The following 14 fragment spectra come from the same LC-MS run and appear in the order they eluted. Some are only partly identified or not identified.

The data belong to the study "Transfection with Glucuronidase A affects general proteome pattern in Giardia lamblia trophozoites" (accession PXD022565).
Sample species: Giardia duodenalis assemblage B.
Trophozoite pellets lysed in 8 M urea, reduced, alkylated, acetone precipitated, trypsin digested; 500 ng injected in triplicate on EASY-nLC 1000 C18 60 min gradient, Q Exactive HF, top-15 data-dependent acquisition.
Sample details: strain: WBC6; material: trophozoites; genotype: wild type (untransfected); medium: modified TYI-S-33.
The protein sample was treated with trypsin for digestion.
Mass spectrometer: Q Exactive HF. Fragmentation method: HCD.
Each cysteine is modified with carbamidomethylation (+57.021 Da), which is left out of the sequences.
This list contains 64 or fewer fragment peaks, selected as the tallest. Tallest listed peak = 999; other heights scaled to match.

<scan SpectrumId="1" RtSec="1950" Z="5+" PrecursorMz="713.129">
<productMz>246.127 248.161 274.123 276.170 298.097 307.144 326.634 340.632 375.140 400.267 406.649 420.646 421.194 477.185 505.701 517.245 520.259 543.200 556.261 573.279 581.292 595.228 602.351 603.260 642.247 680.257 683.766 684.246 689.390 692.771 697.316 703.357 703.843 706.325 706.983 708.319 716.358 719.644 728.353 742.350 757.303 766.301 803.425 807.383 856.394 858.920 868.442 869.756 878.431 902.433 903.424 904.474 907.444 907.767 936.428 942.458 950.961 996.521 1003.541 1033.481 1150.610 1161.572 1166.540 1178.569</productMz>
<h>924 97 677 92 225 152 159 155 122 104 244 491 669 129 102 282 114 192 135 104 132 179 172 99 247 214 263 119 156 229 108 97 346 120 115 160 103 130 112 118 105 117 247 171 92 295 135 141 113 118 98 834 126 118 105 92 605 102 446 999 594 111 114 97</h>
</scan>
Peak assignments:
307.14  y2 +CK
595.23  y4 +CQ
708.32  y5 +L
807.38  y6 +V
936.43  y7 +E
1033.48  y8 +P
517.25  y8++
1161.57  y9 +K
581.29  y9++
858.92  y14++
902.43  y15++ +S
950.96  y16++ +P
869.76  y23+++
907.44  y24+++ +I
298.10  b2 +HC
543.20  b5 +STG
680.26  b6 +H
340.63  b6++
420.65  b7++ +C
477.19  b8++ +I
505.70  b9++ +G
642.25  b12++ +TGD
692.77  b13++ +T
766.30  b14++ +F
719.64  b20+++
942.46  y16-NH3++
683.77  b13-H2O++
757.30  b14-H2O++
246.13  internal-CI-CO
274.12  internal-CI
276.17  internal-FK
556.26  internal-PTDLE
Shortlist:
1. HCSTGHCIGTGDTFKPSPTDLEKPEVLCQCK with an M+2 precursor, 0.99

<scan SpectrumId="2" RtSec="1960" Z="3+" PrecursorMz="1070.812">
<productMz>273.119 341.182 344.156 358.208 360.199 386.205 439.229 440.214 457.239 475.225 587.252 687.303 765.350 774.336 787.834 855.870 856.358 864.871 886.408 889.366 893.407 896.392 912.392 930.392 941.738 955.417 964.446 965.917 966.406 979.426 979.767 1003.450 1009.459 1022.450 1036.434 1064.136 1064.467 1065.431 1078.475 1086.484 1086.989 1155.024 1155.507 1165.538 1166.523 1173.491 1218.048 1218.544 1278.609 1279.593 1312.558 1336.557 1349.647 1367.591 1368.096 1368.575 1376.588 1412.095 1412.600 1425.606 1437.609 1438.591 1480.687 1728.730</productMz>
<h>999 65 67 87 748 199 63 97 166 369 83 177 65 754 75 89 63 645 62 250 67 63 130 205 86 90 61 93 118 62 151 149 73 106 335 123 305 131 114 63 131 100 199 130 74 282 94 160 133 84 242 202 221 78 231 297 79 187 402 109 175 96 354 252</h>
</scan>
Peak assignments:
360.20  y3 +QGR
475.23  y4 +D
687.30  y6 +PD
344.16  y6++
774.34  y7 +S
889.37  y8 +D
1036.43  y9 +F
1173.49  y10 +H
587.25  y10++
1336.56  y11 +Y
1437.61  y12 +T
787.83  y13++ +H
1728.73  y15 +PG
864.87  y15++
930.39  y16++ +M
965.92  y17++ +A
1022.45  y18++ +L
1086.48  y19++ +Q
1155.02  y20++ +H
1312.56  y23++ +GEE
1376.59  y24++ +Q
1412.10  y25++ +A
273.12  b3 +SNA
386.21  b4 +L
457.24  b5 +A
1165.54  b11
1278.61  b12 +L
1349.65  b13 +A
1480.69  b14 +M
886.41  b17++ +PGH
1086.99  b20++ +TYH
1218.05  b22++ +FD
1367.59  b25++ +SPD
855.87  y15-H2O++
856.36  y15-NH3++
1368.10  y24-NH3++
439.23  b5-H2O
440.21  b5-NH3
1009.46  b19-H2O++
1078.48  b20-NH3++
358.21  a4
1064.14  p-H2O+++
1064.47  p-NH3+++
1218.54  b22++ iso1
1412.60  y25++ iso1
Shortlist:
1. SNALAQGEEHQLAMPGHTYHFDSPDDQGR with an M+2 precursor, 0.99

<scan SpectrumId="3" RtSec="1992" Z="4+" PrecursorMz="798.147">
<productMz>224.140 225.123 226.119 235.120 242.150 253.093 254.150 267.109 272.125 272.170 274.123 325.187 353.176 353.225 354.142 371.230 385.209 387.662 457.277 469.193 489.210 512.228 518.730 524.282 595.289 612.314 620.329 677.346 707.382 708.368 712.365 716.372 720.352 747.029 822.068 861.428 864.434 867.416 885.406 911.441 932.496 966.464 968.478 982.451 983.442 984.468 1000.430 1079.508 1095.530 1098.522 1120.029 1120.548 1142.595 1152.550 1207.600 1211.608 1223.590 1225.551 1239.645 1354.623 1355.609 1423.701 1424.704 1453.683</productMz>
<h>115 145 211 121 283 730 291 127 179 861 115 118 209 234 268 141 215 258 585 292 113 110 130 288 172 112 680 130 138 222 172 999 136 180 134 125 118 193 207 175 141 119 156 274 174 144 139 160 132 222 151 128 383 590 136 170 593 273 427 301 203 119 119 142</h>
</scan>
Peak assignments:
272.17  y2 +PR
716.37  y6
1142.60  y10
1239.65  y11 +P
620.33  y11++
677.35  y12++ +N
864.43  y15++ +PNY
1120.03  y19++
747.03  y19+++
822.07  y21+++ +PQ
242.15  b2 +QI
612.31  b5 +QQN
1223.59  y21-H2O++
224.14  b2-H2O
225.12  b2-NH3
353.18  b3-NH3
595.29  b5-NH3
707.38  b6-H2O
708.37  b6-NH3
932.50  b8-H2O
966.46  b16-H2O++
1120.55  b19-H2O++
226.12  internal-PQ
235.12  internal-PH
325.19  internal-NLP
489.21  internal-YNPN
512.23  internal-PHYN
524.28  internal-PPNSK
Shortlist:
1. QIQQNLPQPHYNPNYNPPNSKPAFEPR with an M+1 precursor, 0.85
2. something else, 0.15

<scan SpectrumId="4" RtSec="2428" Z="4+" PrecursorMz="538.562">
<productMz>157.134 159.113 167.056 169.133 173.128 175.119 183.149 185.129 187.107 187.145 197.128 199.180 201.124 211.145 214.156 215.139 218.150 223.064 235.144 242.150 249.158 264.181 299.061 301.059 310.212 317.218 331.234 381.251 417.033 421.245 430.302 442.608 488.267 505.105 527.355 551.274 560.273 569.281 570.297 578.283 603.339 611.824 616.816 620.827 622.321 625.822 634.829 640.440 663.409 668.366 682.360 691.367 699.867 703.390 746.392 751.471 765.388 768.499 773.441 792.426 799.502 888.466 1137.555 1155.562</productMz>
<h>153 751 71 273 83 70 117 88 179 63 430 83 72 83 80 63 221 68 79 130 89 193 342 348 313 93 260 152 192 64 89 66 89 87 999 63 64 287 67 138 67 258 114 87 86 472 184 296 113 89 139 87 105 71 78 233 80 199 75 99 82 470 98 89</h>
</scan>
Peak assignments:
218.15  y2 +AK
331.23  y3 +I
430.30  y4 +V
527.36  y5 +P
264.18  y5++
640.44  y6 +L
768.50  y7 +Q
663.41  y12++
1155.56  b10
578.28  b10++
634.83  b11++ +L
691.37  b12++ +I
201.12  y2-NH3
751.47  y7-NH3
1137.56  b10-H2O
569.28  b10-H2O++
625.82  b11-H2O++
682.36  b12-H2O++
746.39  b13-H2O++
157.13  internal-IA-CO
169.13  internal-PV-CO
183.15  internal-LP-CO
185.13  internal-IA
197.13  internal-PV
211.15  internal-LP
214.16  internal-IQ-CO
242.15  internal-IQ
310.21  internal-LPV
381.25  internal-PVIA
Shortlist:
1. EPEKRPSTTELIQLPVIAK with an M+2 precursor, 0.99

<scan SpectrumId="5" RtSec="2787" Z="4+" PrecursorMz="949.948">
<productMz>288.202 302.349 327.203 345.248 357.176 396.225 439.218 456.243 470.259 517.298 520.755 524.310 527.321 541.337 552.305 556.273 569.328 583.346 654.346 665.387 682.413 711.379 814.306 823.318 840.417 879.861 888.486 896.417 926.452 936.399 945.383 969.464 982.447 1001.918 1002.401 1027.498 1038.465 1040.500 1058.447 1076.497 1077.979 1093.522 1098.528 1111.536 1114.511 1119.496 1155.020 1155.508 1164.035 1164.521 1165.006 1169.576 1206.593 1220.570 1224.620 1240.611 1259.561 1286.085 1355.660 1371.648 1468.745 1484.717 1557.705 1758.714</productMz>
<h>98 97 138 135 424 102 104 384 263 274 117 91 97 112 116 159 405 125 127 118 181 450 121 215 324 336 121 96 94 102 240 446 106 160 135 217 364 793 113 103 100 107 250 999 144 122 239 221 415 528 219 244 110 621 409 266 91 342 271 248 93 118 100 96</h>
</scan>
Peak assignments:
345.25  y3 +VVK
517.30  y5 +GD
711.38  y7 +GH
840.42  y8 +E
969.46  y9 +E
1040.50  y10 +A
520.76  y10++
1111.54  y11 +A
556.27  y11++
1224.62  y12 +I
1355.66  y13 +M
1468.75  y14 +L
1114.51  y21++
1038.47  y28+++
896.42  y32++++
327.20  b3 +LVN
456.24  b4 +E
569.33  b5 +L
682.41  b6 +L
1077.98  b18++
1220.57  b21++ +TAL
1286.09  b22++ +M
439.22  b4-NH3
552.31  b5-NH3
665.39  b6-NH3
1119.50  b19-H2O++
1155.02  b20-H2O++
1155.51  b20-NH3++
541.34  a5
357.18  internal-NEL
470.26  internal-NELL
Shortlist:
1. LVNELLPHEACYQDHDGYTALMIAAEEGHGDVVK with an M+2 precursor, 0.99

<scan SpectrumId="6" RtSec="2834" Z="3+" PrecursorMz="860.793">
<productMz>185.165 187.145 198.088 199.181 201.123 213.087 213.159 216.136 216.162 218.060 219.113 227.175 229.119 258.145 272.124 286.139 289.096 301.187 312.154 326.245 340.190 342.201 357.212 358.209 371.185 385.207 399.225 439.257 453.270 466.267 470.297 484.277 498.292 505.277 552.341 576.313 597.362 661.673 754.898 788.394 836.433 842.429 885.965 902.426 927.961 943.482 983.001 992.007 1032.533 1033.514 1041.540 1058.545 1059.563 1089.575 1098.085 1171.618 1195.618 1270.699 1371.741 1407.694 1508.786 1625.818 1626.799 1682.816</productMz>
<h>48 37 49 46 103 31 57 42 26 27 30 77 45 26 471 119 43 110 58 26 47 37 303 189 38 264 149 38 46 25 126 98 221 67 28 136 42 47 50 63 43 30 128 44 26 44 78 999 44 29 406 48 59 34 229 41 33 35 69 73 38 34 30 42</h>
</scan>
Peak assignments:
301.19  y3 +PGK
358.21  y4 +G
505.28  y5 +F
576.31  y6 +A
788.39  y8 +PD
902.43  y9 +N
1058.55  y10 +R
1171.62  y11 +L
1270.70  y12 +V
1371.74  y13 +T
1508.79  y14 +H
754.90  y14++
836.43  y15++ +Y
885.97  y16++ +V
943.48  y17++ +D
992.01  y18++ +P
1041.54  y19++ +V
1098.09  y20++ +I
272.12  b3 +VGD
385.21  b4 +I
498.29  b5 +I
597.36  b6 +V
983.00  y18-H2O++
1032.53  y19-H2O++
1089.58  y20-NH3++
357.21  a4
470.30  a5
185.17  internal-IV-CO
199.18  internal-II-CO
201.12  internal-TV
213.09  internal-PD
213.16  internal-IV
219.11  internal-AF
227.18  internal-II
229.12  internal-DI
286.14  internal-GDI
312.15  internal-VPD
326.25  internal-IIV
342.20  internal-DII
399.23  internal-GDII
Shortlist:
1. VGDIIVPDVYHTVLRNPDAFGPGK with an M+1 precursor, 0.99

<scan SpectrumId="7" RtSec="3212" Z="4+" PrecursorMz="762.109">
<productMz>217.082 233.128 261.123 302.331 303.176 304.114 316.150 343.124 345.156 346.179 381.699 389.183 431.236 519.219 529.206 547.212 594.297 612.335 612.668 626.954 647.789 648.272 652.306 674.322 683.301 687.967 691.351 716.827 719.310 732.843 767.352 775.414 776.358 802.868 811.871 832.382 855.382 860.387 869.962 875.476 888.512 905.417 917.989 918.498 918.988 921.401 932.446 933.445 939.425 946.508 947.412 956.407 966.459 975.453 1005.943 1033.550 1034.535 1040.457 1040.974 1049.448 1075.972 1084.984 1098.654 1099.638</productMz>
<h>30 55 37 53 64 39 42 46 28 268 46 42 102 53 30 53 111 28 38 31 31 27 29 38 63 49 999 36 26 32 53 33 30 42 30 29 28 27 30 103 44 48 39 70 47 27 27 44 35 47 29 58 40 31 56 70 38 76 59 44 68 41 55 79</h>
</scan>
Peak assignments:
303.18  y3 +AGR
431.24  y4 +Q
594.30  y5 +Y
691.35  y6 +P
346.18  y6++
381.70  y7++ +A
875.48  y8 +L
946.51  y9 +A
1033.55  y10 +S
304.11  b3 +SDT
547.21  b5 +GW
648.27  b6 +T
719.31  b7 +A
832.38  b8 +L
956.41  b19++
1005.94  b20++ +V
1049.45  b21++ +S
1084.98  b22++ +A
674.32  y6-NH3
343.12  b4-H2O
529.21  b5-H2O
947.41  b19-H2O++
1040.46  b21-H2O++
1075.97  b22-H2O++
519.22  a5
217.08  internal-DT
233.13  internal-PY-CO
261.12  internal-PY
345.16  internal-TGW
389.18  internal-PYQ
Shortlist:
1. SDTGWTALMSAAMHGHDAAVSALAPYQAGR with an M+2 precursor, 0.90

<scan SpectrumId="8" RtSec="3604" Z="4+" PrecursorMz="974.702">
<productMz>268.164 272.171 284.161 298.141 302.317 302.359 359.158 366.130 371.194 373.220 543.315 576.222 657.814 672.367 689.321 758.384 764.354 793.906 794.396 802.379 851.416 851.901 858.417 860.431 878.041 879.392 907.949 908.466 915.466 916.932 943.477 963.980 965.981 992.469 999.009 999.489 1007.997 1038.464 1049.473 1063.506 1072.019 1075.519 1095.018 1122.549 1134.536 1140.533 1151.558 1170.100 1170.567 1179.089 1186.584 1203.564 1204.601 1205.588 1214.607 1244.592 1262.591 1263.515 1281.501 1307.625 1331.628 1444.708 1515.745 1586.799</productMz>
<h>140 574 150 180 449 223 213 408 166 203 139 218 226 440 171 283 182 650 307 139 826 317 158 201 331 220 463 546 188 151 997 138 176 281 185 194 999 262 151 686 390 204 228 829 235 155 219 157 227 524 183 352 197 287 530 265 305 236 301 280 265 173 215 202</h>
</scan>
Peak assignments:
272.17  y2 +PR
373.22  y3 +T
543.32  y5 +GL
672.37  y6 +E
1075.52  y9 +CKD
1203.56  y10 +Q
1331.63  y11 +Q
1444.71  y12 +L
1515.75  y13 +A
758.38  y13++
1586.80  y14 +A
793.91  y14++
851.42  y15++ +D
907.95  y16++ +L
943.48  y17++ +A
1008.00  y18++ +E
1072.02  y19++ +Q
1122.55  y20++ +T
1179.09  y21++ +L
1214.61  y22++ +A
1307.63  y23++ +W
1063.51  y28+++
1281.50  b11
657.81  y11-NH3++
999.01  y18-H2O++
999.49  y18-NH3++
1170.10  y21-H2O++
1170.57  y21-NH3++
1205.59  y22-H2O++
298.14  b3-H2O
576.22  b5-H2O
689.32  b6-H2O
1263.52  b11-H2O
359.16  internal-TQE
366.13  internal-SYD
371.19  internal-ALDA
Shortlist:
1. EVSYDLDESNEWALTQEALDAALQQCKDEGLTPR with an M+1 precursor, 0.90

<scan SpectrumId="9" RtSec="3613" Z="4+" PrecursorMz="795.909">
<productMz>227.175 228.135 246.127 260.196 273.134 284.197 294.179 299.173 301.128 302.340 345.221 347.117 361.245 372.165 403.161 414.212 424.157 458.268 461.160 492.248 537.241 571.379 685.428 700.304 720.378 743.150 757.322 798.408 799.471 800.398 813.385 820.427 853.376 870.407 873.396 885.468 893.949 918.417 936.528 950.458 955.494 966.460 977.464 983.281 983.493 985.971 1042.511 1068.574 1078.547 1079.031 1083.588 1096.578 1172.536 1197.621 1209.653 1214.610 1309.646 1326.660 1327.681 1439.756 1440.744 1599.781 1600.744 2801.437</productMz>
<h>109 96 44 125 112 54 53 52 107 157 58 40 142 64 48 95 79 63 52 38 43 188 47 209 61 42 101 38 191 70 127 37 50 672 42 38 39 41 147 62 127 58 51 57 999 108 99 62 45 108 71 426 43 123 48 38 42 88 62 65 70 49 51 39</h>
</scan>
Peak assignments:
260.20  y2 +IK
361.25  y3 +T
571.38  y5 +PL
685.43  y6 +N
799.47  y7 +N
936.53  y8 +H
1083.59  y9 +F
1197.62  y10 +N
1326.66  y11 +E
1439.76  y12 +L
720.38  y12++
1599.78  y13 +C
800.40  y13++
950.46  y15++ +NW
985.97  y16++ +A
1042.51  y17++ +L
414.21  b3 +IYH
700.30  b6 +GND
813.39  b7 +I
870.41  b8 +G
983.49  b9 +L
492.25  b9++
1096.58  b10 +I
1209.65  b11 +L
1309.65  y11-NH3
977.46  y16-NH3++
853.38  b8-NH3
966.46  b9-NH3
1078.55  b10-H2O
955.49  a9
1068.57  a10
227.18  internal-LI
273.13  internal-YH-CO
284.20  internal-IGL
301.13  internal-YH
347.12  internal-WC
372.17  internal-ANW
403.16  internal-CLE
424.16  internal-HGND
461.16  internal-NWC
Shortlist:
1. IYHGNDIGLILANWCLENFHNNPLTIK with an M+1 precursor, 0.99

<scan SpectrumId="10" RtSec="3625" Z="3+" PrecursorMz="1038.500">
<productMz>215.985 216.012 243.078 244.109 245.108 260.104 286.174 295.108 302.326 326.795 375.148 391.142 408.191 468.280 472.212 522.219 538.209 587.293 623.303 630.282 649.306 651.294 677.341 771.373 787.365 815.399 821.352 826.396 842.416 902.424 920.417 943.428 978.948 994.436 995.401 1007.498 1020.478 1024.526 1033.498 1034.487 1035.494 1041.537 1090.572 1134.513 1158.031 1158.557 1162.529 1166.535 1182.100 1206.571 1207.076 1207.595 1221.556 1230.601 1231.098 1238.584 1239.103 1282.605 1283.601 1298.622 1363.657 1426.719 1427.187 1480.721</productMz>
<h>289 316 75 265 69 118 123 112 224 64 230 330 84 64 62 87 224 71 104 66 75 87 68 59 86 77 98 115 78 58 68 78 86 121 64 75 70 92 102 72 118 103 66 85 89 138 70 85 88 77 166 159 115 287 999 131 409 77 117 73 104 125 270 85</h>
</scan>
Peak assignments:
771.37  y6
842.42  y7 +A
1230.60  y22++
244.11  b2 +GW
391.14  b3 +M[Oxidation]
538.21  b4 +F
651.29  b5 +I
1239.10  b22++
587.29  b5-CH4SO
623.30  a5
286.17  internal-TIA
408.19  internal-M[Oxidation]FI
1231.10  y22++ iso1
Shortlist:
1. GWM[Oxidation]FIPPYNSFDVIEGQGTIAHELMNK with an M+3 precursor, 0.75
2. GWM[Oxidation]FIPPYN[Deamidated]SFDVIEGQGTIAHELMNK with an M+2 precursor, 0.05
3. something else, 0.20

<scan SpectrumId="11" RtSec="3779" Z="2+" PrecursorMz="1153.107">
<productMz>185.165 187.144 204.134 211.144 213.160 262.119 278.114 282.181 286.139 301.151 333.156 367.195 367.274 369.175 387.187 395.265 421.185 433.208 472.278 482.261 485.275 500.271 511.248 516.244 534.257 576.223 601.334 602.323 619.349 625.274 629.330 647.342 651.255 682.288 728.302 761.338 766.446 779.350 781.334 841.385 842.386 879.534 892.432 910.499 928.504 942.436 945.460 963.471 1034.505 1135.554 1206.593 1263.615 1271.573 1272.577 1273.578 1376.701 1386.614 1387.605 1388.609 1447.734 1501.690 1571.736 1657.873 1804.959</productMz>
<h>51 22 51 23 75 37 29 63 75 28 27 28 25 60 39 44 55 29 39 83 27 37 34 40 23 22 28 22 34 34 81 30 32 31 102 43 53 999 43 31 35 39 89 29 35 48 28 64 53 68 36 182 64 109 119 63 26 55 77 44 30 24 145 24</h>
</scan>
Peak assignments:
204.13  y2 +GK
421.19  y4 +GC
625.27  y6 +GF
779.35  y8 +PG
892.43  y9 +I
963.47  y10 +A
1034.51  y11 +A
1135.55  y12 +T
1206.59  y13 +A
1263.62  y14 +G
1376.70  y15 +I
1447.73  y16 +A
1657.87  y18 +PL
1804.96  y19 +F
387.19  b4
500.27  b5 +L
647.34  b6 +F
928.50  b9 +PLA
369.18  b4-H2O
482.26  b5-H2O
629.33  b6-H2O
910.50  b9-H2O
187.14  a2
472.28  a5
211.14  internal-PL
262.12  internal-GGF
282.18  internal-PLA
286.14  internal-LDG
301.15  internal-GATA
395.27  internal-PLAI
433.21  internal-DGLF
576.22  internal-PGGFGC
Shortlist:
1. TLDGLFPLAIGATAAIPGGFGCGK with an M+1 precursor, 0.99

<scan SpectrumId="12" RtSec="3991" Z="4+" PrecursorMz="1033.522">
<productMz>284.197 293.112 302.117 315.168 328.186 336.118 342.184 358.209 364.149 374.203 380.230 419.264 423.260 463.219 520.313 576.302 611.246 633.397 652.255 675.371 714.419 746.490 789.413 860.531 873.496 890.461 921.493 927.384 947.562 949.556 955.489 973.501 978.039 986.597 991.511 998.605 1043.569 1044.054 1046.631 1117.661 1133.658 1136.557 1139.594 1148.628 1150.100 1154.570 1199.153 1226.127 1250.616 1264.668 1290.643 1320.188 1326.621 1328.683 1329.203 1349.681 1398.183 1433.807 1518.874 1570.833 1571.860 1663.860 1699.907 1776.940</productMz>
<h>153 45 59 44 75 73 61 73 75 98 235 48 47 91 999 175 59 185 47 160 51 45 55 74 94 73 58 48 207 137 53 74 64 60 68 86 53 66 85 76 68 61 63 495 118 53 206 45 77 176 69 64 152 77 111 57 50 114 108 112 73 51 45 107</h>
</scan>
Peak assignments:
423.26  y3 +YLK
520.31  y4 +P
633.40  y5 +L
746.49  y6 +L
860.53  y7 +N
947.56  y8 +S
1046.63  y9 +V
1117.66  y10 +A
1433.81  y14
1699.91  y16 +EH
921.49  y18++ +AA
978.04  y19++ +L
1043.57  y20++ +M
1148.63  y22++ +PL
1199.15  y23++ +T
1264.67  y24++ +M
1328.68  y25++ +Q
973.50  y27+++ +DF
284.20  b3 +LVA
576.30  b5 +YE
675.37  b6 +V
789.41  b7 +N
890.46  b8 +T
991.51  b9 +T
1154.57  b10 +Y
1326.62  b12 +GD
1320.19  y25-NH3++
1136.56  b10-H2O
293.11  internal-YE
315.17  internal-VNT
336.12  internal-YGD
342.18  internal-PLM
364.15  internal-AYE
463.22  internal-VAYE
Shortlist:
1. LVAYEVNTTYGDFQMTPLMLAAEHGSTAAVSNLLPYLK with an M+2 precursor, 0.95

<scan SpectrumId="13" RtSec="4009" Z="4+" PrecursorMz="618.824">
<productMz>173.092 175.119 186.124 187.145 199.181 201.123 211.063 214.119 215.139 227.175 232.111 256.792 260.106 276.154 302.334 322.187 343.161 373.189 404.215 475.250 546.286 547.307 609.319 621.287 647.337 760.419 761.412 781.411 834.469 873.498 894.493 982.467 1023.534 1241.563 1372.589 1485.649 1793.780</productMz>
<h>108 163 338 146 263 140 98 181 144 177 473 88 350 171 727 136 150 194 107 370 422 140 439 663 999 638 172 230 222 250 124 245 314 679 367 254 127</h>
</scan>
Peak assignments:
276.15  y2 +EK
404.22  y3 +Q
475.25  y4 +A
546.29  y5 +A
647.34  y6 +T
760.42  y7 +L
873.50  y8 +L
260.11  b2 +CV
373.19  b3 +L
781.41  b7
1241.56  b11
621.29  b11++
1372.59  b12 +M
232.11  a2
173.09  internal-TA
187.15  internal-IT-CO
199.18  internal-LI-CO
215.14  internal-IT
227.18  internal-LI
Shortlist:
1. CVLITGHDMVDMLLLLTAAQEK with an M+1 precursor, 0.99

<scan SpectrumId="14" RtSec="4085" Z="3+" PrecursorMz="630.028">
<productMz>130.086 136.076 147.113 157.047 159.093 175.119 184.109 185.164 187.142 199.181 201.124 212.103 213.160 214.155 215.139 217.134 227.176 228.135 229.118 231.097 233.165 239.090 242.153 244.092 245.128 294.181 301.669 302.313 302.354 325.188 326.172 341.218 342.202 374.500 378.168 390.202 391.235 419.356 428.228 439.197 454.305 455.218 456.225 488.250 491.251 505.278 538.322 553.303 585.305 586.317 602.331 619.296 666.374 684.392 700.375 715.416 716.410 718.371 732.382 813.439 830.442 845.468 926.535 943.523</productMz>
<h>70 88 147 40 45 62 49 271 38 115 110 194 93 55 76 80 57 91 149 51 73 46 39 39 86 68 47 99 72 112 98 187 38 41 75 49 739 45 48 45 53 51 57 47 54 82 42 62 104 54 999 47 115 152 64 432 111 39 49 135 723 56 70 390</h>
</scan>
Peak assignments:
147.11  y1 +K
294.18  y2 +F
391.24  y3 +P
505.28  y4 +N
602.33  y5 +P
301.67  y5++
715.42  y6 +L
830.44  y7 +D
943.52  y8 +I
213.16  b2 +LV
341.22  b3 +Q
454.31  b4 +L
684.39  b6 +TE
130.09  y1-NH3
488.25  y4-NH3
585.31  y5-NH3
538.32  b5-NH3
926.54  b8-H2O
185.16  a2
184.11  internal-PN-CO
187.14  internal-LT-CO
199.18  internal-LI-CO
201.12  internal-ID-CO
212.10  internal-PN
215.14  internal-LT
217.13  internal-PF-CO
227.18  internal-LI
228.14  internal-VQ
229.12  internal-ID
231.10  internal-TE
245.13  internal-PF
325.19  internal-LPN
326.17  internal-DLP
342.20  internal-LID
378.17  internal-TEF
390.20  internal-EFL
456.23  internal-PNPF
491.25  internal-LTEF
Shortlist:
1. LVQLTEFLIDLPNPFK with an M+1 precursor, 0.99